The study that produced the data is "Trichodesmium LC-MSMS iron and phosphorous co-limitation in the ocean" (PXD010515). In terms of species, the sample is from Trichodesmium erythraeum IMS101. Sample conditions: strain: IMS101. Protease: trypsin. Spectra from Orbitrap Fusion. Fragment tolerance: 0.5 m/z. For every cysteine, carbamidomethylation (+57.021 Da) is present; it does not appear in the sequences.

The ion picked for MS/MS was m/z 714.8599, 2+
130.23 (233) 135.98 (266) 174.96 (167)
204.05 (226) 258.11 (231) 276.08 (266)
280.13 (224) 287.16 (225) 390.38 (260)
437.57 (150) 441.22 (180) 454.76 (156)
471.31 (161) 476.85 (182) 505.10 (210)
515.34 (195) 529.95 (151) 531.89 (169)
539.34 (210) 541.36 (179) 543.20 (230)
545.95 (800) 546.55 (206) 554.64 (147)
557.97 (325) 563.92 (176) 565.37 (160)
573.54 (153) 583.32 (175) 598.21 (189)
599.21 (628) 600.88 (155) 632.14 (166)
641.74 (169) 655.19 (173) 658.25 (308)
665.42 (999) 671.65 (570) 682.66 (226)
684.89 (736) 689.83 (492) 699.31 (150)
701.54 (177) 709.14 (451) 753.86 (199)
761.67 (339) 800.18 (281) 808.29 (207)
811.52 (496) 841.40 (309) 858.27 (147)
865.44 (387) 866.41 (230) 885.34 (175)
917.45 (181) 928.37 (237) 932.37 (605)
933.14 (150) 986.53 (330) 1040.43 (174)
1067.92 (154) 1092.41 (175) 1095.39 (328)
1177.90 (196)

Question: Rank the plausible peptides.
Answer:
* LPSEHYNQALEK (fairly high)

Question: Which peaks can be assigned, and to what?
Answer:
imm(Y) 135.98
y2-H2O 258.11
y2 276.08
b3-H2O 280.13
y11²⁺ 658.25
b7 841.40
y7 865.44
y7+i 866.41
b9 1040.43

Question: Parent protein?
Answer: Uncharacterized protein (Tery_1093, Q116W5), residues 1226 to 1237.

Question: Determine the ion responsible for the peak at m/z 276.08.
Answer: The peak at m/z 276.08 is y2: the last 2 residues (EK), charge 1+.

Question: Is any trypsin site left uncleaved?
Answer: None present.